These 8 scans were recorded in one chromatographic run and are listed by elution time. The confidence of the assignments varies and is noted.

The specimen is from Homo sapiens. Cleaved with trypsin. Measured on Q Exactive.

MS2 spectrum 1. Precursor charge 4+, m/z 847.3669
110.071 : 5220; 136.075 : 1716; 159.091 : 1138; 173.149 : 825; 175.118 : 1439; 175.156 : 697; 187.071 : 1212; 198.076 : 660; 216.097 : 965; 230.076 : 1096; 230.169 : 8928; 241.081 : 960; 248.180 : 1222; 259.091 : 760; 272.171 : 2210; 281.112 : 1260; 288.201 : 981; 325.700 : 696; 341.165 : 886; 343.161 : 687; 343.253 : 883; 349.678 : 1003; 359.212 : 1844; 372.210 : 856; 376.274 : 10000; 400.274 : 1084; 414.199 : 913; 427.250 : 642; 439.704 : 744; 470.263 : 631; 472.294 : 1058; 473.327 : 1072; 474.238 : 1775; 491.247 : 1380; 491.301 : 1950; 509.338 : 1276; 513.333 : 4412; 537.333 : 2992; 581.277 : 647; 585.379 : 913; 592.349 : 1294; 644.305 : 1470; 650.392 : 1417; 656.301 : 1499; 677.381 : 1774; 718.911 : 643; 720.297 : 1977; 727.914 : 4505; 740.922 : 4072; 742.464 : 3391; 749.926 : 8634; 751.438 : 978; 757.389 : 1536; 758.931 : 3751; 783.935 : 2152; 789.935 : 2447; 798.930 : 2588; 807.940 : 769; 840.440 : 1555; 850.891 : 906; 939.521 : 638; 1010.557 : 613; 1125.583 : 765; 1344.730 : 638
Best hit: [+229.1629]-M[+15.9949]NC[+57.0215]S[+79.9663]PTSQIDNIGEEEMDASTTHHK[+229.1629]
Estimated probability: 85%
Next best: another sequence or form (prob. 15%)
Annotation: y1 at 376.274, intact tag at 230.169, imm. H at 110.071, y2 at 513.333, b4-H3PO4 at 720.297, y3 at 650.392, b2 at 491.247, y4 at 751.438, internal PTSQ at 414.199, y13++ at 850.891, y8 at 1125.583, y3++ at 325.700, internal IDN at 343.161, b2-CH4SO at 427.250, y6 at 939.521, y6++ at 470.263, y7 at 1010.557

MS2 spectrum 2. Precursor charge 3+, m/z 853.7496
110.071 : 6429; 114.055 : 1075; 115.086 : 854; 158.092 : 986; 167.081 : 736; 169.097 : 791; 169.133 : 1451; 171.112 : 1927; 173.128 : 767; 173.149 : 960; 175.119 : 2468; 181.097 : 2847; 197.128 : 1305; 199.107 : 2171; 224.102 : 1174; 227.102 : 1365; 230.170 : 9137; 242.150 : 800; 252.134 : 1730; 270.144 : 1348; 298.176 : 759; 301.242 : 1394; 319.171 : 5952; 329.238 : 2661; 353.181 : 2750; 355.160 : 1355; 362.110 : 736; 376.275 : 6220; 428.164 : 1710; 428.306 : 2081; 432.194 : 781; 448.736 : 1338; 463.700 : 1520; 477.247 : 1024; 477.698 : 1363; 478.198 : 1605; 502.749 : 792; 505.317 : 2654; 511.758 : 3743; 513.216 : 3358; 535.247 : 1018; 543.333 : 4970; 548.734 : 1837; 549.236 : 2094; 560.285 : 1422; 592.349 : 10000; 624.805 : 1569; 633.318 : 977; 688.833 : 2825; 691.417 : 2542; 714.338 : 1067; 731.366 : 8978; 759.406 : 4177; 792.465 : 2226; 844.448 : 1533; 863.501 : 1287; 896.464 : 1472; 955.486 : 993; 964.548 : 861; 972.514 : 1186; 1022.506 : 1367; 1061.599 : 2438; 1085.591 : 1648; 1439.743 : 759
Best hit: [+229.1629]-VVN[+0.9840]T[+79.9663]DHGSPEQLQIPVTDSGR
Estimated probability: 90%
Annotation: intact tag at 230.170, y7 at 731.366, imm. H at 110.071, y3 at 319.171, b3 at 543.333, b8-H3PO4++ at 511.758, b11-H3PO4++ at 688.833, b1 at 329.238, y1 at 175.119, b2 at 428.306, y10 at 1085.591, b10-H3PO4++ at 624.805, y8 at 844.448, b9-H3PO4++ at 560.285, a1 at 301.242, b8-H3PO4 at 1022.506, internal PEQ at 355.160, y9 at 972.514, y7-NH3 at 714.338, y5 at 535.247, y9-NH3 at 955.486, y1-NH3 at 158.092, internal PVT at 298.176, y13 at 1439.743

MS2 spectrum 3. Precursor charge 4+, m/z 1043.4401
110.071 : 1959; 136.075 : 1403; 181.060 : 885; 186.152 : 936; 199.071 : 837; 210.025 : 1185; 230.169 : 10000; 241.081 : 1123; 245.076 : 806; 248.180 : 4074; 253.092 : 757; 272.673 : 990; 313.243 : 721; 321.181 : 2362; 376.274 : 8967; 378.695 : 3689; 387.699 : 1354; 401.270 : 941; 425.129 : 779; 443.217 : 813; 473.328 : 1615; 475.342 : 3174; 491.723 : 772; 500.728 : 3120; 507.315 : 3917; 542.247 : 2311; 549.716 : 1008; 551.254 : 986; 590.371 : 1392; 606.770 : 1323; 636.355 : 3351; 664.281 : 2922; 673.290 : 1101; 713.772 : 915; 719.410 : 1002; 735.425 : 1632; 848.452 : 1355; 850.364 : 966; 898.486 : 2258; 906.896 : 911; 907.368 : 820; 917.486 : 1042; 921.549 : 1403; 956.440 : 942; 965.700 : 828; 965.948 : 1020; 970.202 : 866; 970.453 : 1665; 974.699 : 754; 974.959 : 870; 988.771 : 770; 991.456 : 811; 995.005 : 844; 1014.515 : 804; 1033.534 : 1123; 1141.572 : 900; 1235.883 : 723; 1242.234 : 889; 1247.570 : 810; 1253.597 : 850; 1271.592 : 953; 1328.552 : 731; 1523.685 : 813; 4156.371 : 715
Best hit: [+229.1629]-GRES[+79.9663]DEDTEDAS[+79.9663]ET[+79.9663]DLAK[+229.1629]HDEEDYVEMK[+229.1629]
Estimated probability: 90%
Annotation: intact tag at 230.169, y1 at 376.274, y2 at 507.315, b5-H3PO4++ at 378.695, y3 at 636.355, b7-H3PO4++ at 500.728, b4-H3PO4++ at 321.181, y5 at 898.486, imm. H at 110.071, y4 at 735.425, imm. Y at 136.075, b10-H3PO4++ at 673.290, b7++ at 549.716, b8-H3PO4++ at 551.254, y8 at 1271.592, y8-H2O at 1253.597, b6-H3PO4++ at 443.217, y10 at 1523.685

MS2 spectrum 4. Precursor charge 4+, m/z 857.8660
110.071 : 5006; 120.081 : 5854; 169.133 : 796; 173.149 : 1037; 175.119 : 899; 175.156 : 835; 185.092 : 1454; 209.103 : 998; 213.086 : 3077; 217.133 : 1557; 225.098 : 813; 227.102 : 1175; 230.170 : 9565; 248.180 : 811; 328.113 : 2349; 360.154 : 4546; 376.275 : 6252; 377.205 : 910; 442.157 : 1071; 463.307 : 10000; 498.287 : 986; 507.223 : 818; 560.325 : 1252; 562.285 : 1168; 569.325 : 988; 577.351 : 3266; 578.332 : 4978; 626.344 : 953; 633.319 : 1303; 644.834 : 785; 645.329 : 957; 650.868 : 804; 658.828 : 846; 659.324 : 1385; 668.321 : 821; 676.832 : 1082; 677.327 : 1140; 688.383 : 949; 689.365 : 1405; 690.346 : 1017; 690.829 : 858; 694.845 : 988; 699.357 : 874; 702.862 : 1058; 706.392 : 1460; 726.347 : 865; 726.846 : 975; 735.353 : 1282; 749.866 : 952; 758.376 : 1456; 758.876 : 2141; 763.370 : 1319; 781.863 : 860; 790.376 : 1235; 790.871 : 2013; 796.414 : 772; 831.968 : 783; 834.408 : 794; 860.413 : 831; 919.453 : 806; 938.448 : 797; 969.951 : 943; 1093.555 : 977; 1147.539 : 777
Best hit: [+229.1629]-M[+15.9949]GQAGST[+79.9663]IS[+79.9663]NSHAQPFDFPDDNQN[+0.9840]SK[+229.1629]
Estimated probability: 80%
Next best: [+229.1629]-M[+15.9949]GQAGST[+79.9663]IS[+79.9663]NSHAQPFDFPDDNQ[+0.9840]NSK[+229.1629] (prob. 10%)
Annotation, assuming the first: y2 at 463.307, intact tag at 230.170, y1 at 376.275, imm. F at 120.081, imm. H at 110.071, y3 at 578.332, internal PFD at 360.154, internal PDD at 328.113, y4 at 706.392, y4-NH3 at 689.365, b4 at 633.319, y3-H2O at 560.325, b3 at 562.285, internal PDDN at 442.157, b5 at 690.346, b4-CH4SO at 569.325, b3-CH4SO at 498.287, b5-CH4SO at 626.344, y4-H2O at 688.383, b1 at 377.205, b7-H3PO4 at 860.413, internal PFDF at 507.223, y8 at 1147.539

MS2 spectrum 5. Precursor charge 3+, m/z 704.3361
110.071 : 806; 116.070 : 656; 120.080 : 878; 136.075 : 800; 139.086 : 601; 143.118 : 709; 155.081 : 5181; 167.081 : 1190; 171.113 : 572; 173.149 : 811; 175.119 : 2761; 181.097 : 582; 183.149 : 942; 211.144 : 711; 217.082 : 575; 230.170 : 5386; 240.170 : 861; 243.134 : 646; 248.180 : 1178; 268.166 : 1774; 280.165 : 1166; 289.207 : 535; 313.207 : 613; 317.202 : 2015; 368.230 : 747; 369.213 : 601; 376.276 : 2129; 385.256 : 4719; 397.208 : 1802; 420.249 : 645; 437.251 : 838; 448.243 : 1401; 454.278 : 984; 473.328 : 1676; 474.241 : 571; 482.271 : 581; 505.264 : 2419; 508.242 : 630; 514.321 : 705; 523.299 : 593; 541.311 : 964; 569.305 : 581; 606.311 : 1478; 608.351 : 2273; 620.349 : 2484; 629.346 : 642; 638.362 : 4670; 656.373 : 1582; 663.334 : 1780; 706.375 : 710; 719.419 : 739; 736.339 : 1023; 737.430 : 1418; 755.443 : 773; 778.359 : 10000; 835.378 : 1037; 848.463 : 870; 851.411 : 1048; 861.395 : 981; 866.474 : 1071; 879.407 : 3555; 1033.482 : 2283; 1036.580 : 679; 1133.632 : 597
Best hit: [+229.1629]-SMGTGDTPGLEVPSS[+79.9663]PLR as its M+1 isotope
Estimated probability: 95%
Annotation: b6 at 778.359, intact tag at 230.170, internal PG at 155.081, y3 at 385.256, y6-H3PO4 at 638.362, b7 at 879.407, y1 at 175.119, b3 at 505.264, b9 at 1033.482, b1 at 317.202, internal PGLE at 397.208, b5 at 663.334, internal PGL at 268.166, b4 at 606.311, y7-H3PO4 at 737.430, b2 at 448.243, y8-H3PO4 at 866.474, a7 at 851.411, y6 at 736.339, y4-H3PO4 at 454.278, b7-H2O at 861.395, y5-H3PO4 at 541.311, internal PL-CO at 183.149, y3-NH3 at 368.230, internal PL at 211.144, internal GL-CO at 143.118, y10-H3PO4 at 1036.580, internal LE at 243.134, a2 at 420.249, internal TPGL at 369.213, y11-H3PO4 at 1133.632, internal DT at 217.082, internal GL at 171.113, a1 at 289.207

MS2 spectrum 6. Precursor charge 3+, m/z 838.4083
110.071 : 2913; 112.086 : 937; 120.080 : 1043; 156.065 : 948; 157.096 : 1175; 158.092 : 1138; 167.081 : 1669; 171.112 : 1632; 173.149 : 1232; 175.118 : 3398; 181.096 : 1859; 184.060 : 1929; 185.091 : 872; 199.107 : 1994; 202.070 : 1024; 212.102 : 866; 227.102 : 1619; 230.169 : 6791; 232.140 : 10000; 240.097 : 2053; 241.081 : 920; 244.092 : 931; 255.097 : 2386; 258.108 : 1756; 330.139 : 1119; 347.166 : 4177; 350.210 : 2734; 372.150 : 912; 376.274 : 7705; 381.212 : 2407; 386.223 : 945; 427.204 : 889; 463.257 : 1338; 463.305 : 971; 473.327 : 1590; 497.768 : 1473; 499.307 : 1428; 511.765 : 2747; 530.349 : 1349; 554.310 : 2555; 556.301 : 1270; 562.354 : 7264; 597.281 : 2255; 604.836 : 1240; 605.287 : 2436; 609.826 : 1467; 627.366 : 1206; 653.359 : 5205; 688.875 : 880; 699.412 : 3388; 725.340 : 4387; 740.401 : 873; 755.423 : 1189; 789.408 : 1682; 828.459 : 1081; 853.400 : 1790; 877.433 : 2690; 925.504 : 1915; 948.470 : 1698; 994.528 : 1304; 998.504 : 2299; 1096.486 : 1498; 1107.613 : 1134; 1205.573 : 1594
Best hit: [+229.1629]-S[+79.9663]SLQQENLVEQAGSSSLVN[+0.9840]GR
Estimated probability: 90%
Annotation: y2 at 232.140, intact tag at 230.169, b4 at 725.340, y3 at 347.166, y1 at 175.118, y9 at 877.433, b7-H3PO4 at 998.504, b3 at 597.281, b5 at 853.400, y10 at 948.470, y12 at 1205.573, b7 at 1096.486, b3-H3PO4 at 499.307, b4-H3PO4 at 627.366, b5-H3PO4 at 755.423, y1-NH3 at 158.092, y3-NH3 at 330.139, b2-H3PO4 at 386.223, imm. R-NH3 at 112.086, internal QEN at 372.150

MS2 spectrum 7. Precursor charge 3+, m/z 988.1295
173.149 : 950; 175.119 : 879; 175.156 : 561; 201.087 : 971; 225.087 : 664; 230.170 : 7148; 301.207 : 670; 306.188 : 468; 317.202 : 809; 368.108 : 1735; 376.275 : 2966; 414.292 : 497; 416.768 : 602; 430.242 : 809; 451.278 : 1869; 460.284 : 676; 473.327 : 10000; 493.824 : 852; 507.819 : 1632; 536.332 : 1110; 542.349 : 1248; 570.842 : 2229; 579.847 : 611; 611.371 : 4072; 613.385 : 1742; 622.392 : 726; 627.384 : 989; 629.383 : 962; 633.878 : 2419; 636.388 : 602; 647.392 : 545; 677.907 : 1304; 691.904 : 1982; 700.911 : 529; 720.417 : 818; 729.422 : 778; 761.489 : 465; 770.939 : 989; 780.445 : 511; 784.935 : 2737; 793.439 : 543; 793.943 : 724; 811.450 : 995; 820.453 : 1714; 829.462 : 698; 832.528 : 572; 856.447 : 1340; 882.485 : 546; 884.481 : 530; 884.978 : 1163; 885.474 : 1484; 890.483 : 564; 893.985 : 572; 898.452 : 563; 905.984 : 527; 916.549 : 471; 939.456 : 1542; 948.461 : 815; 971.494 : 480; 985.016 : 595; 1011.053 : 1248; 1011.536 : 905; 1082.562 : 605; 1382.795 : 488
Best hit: [+229.1629]-SSK[+229.1629]AS[+79.9663]LGSLEGEAEAEAS[+79.9663]S[+79.9663]PK[+229.1629]
Estimated probability: 95%
Annotation: y2 at 473.327, intact tag at 230.170, y1 at 376.275, b5-H3PO4++ at 451.278, b6-H3PO4++ at 507.819, y3-H3PO4 at 542.349, b7-H3PO4++ at 536.332, b1 at 317.202, b11-H3PO4++ at 729.422, b12-H3PO4++ at 793.943, b13-H3PO4++ at 829.462, b8-H3PO4++ at 579.847, b9-H3PO4++ at 636.388, b4++ at 416.768, b4 at 832.528, b14-H3PO4++ at 893.985, b10-H3PO4++ at 700.911, b3 at 761.489

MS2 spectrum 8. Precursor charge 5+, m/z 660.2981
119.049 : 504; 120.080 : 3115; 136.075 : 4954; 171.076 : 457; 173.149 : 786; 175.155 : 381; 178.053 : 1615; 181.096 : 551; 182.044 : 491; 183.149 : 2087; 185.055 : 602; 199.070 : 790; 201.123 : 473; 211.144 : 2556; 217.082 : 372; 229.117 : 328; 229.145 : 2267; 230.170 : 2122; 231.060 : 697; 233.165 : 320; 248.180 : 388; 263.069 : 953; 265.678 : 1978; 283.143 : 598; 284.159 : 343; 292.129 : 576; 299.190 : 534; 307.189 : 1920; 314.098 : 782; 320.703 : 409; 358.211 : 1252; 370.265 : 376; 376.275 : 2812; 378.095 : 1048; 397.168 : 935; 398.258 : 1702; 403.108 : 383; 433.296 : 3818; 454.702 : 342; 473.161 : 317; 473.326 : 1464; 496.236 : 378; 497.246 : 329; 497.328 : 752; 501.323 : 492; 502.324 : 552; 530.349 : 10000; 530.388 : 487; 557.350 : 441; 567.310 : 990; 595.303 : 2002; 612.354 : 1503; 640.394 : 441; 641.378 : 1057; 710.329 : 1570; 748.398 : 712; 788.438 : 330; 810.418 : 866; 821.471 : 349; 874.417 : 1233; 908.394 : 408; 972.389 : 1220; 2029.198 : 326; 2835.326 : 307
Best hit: [+229.1629]-S[+79.9663]VVDM[+15.9949]DLDDTDDGDDNAPLFYQPGK[+229.1629] as its M+1 isotope
Estimated probability: 80%
Next best: [+229.1629]-S[+79.9663]VVDM[+15.9949]DLDDTDDGDDN[+0.9840]APLFYQPGK[+229.1629] (prob. 10%)
Annotation, assuming the first: y3 at 530.349, imm. Y at 136.075, y2 at 433.296, imm. F at 120.080, y1 at 376.275, internal PL at 211.144, intact tag at 230.170, internal PL-CO at 183.149, b3 at 595.303, y3++ at 265.678, b2-H3PO4 at 398.258, b4 at 710.329, b4-H3PO4 at 612.354, internal PLF at 358.211, b6-H3PO4 at 874.417, b6 at 972.389, y4-NH3 at 641.378, internal DM[+15.9949]D at 378.095, a3 at 567.310, internal DM[+15.9949] at 263.069, b1 at 397.168, internal DT-H2O at 199.070, b3-H3PO4 at 497.328, internal DD at 231.060, internal YQ at 292.129, internal DL-CO at 201.123, y4-H2O at 640.394, b6-CH4SO at 908.394, internal DDGD at 403.108, b2 at 496.236, internal DT at 217.082, y5 at 821.471, internal DL at 229.117